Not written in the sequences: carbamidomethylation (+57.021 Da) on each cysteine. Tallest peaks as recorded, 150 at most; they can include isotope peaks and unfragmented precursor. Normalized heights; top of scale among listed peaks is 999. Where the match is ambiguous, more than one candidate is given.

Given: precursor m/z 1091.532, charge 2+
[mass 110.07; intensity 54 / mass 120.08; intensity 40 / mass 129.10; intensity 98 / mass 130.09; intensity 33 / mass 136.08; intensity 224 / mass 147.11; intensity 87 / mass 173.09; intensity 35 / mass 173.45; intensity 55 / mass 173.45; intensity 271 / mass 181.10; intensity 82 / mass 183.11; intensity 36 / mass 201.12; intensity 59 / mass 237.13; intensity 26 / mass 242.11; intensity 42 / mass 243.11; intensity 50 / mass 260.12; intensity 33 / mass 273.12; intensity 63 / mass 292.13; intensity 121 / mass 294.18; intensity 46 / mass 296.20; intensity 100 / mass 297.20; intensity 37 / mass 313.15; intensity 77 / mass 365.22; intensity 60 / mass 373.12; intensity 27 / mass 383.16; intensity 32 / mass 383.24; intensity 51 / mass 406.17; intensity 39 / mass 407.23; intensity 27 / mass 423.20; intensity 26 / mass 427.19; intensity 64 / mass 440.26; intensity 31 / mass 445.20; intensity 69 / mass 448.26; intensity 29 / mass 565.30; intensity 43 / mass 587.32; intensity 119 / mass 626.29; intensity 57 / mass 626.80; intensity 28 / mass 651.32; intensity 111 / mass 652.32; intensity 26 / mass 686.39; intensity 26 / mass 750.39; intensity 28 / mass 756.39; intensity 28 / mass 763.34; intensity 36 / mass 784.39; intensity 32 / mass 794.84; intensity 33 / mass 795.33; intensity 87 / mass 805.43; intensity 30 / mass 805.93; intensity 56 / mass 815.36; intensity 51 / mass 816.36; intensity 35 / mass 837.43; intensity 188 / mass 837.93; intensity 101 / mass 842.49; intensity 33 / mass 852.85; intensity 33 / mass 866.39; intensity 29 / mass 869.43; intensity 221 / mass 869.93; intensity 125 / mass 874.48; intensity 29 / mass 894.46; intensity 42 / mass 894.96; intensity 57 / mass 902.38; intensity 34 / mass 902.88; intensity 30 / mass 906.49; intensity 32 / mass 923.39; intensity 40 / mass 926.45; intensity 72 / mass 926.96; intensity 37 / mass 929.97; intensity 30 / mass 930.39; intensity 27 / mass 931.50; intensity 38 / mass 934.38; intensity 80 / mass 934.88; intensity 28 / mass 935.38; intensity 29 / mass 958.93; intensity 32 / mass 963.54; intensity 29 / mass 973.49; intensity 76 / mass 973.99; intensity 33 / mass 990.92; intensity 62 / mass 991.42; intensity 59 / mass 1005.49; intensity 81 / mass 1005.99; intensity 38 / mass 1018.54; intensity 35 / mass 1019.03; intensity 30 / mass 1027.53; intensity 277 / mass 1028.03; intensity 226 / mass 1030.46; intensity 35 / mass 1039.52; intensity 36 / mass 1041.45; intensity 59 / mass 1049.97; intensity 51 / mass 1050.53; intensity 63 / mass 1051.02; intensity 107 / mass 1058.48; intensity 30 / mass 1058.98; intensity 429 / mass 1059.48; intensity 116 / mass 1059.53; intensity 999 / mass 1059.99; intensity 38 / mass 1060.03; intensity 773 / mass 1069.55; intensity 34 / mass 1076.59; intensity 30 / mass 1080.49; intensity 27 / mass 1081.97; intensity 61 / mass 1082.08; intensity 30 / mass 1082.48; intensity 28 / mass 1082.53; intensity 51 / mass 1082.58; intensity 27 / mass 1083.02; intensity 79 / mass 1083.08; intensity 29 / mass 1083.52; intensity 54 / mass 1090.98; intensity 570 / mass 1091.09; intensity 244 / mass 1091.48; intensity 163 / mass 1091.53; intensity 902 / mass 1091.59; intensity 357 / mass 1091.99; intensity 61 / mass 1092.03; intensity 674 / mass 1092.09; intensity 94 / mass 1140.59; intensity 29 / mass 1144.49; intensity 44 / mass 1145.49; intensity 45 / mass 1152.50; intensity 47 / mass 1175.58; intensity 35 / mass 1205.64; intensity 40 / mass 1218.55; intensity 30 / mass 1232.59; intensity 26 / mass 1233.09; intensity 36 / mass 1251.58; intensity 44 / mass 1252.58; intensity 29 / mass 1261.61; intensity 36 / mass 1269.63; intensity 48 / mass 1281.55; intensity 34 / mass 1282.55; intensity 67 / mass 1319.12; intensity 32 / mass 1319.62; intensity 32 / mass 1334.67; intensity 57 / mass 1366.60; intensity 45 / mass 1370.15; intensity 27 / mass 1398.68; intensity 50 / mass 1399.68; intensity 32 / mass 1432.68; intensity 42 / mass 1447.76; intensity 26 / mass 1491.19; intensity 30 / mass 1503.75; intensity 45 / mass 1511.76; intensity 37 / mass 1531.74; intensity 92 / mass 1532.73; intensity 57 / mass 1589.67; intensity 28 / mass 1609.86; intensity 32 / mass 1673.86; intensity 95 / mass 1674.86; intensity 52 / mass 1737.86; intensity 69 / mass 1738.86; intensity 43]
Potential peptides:
- TASANPELEEAYRVPM[Oxidation]M[Oxidation]LK (0.99)
Monoisotopic mass: 2181.0446 Da | Matched intensity: 52% | Bond coverage: 14 of 18 | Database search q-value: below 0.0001 | Species: Sulfurospirillum multivorans | Residues the ladder does not order: T1-A2, P6-E7, P15-M16, M17-L18
Peaks accounted for: 1059.53 precursor-CH4SO^2, 1091.53 precursor^2, 1060.03 precursor-CH4SO^2 iso1, 1092.03 precursor^2 iso1, 136.08 Imm-Y, 869.43 y14^2, 837.43 y14-CH4SO^2, 869.93 y14^2 iso1, 587.32 y5-CH4SO, 651.32 y5, 837.93 y14-CH4SO^2 iso1, 129.10 y1-H2O, 1673.86 y14-CH4SO, 1531.74 b14, 147.11 y1, 1005.49 y17^2, 1083.02 precursor-NH3^2, 313.15 b4-H2O, 973.49 y17-CH4SO^2, 926.45 y15^2, 445.20 b5, 1737.86 y14, 427.19 b5-H2O, 273.12 int SAN, 1532.73 b14 iso1, 894.96 y15-CH4SO^2 iso1, 1334.67 y11-CH4SO, 1083.52 precursor-NH3^2 iso1, 1674.86 y14-CH4SO iso1, 1082.53 precursor-H2O^2, 1398.68 y11, 1269.63 y10, 1503.75 a14, 1738.86 y14 iso1, 242.11 b3-H2O, 1432.68 b13, 894.46 y15-CH4SO^2, 1205.64 y10-CH4SO, 1005.99 y17^2 iso1, 1511.76 y12, 926.96 y15^2 iso1, 173.09 b2, 1069.55 y8, 842.49 y7-CH4SO, 130.09 y1-NH3, 973.99 y17-CH4SO^2 iso1, 260.12 b3, 906.49 y7, 784.39 b8, 1399.68 y11 iso1, 1076.59 y9-CH4SO, 1140.59 y9, 756.39 y12^2, 750.39 y6, 407.23 y3, 686.39 y6-CH4SO, 1447.76 y12-CH4SO, 652.32 y5 iso1

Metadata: Species in the dataset: Sulfurospirillum multivorans and Sulfurospirillum cavolei NBRC 109482. Digestion protease: trypsin. Run on Orbitrap Fusion, fragmented with HCD.